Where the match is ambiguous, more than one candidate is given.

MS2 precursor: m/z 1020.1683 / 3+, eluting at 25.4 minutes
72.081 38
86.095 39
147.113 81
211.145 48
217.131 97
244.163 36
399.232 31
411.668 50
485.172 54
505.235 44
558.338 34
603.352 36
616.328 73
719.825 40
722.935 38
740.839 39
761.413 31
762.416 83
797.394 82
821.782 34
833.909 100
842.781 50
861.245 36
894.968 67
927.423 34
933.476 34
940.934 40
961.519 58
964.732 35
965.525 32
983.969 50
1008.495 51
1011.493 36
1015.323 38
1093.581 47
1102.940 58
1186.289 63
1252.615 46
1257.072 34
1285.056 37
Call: C[Carbamidomethyl]DN[Ammonia-loss]SHKTPFISPLLASQSMSIGTQVGTAK
Posterior probability: 0.35
Peak labels:
Imm-V	72.081
Imm-L/I	86.095
y1	147.113
y6	603.352
b13²⁺	740.839
y8	761.413
b14²⁺	797.394
y18²⁺	894.968
y10	961.519
b18²⁺	983.969

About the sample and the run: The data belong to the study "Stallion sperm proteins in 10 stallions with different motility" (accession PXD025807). The sample is from Equus caballus. Sample conditions: material: spermatozoa; method: reversed-phase UHPLC, positive ESI, Q-TOF, auto MS/MS, label-free. Protease for the digest: trypsin. MS/MS fragmentation: CID.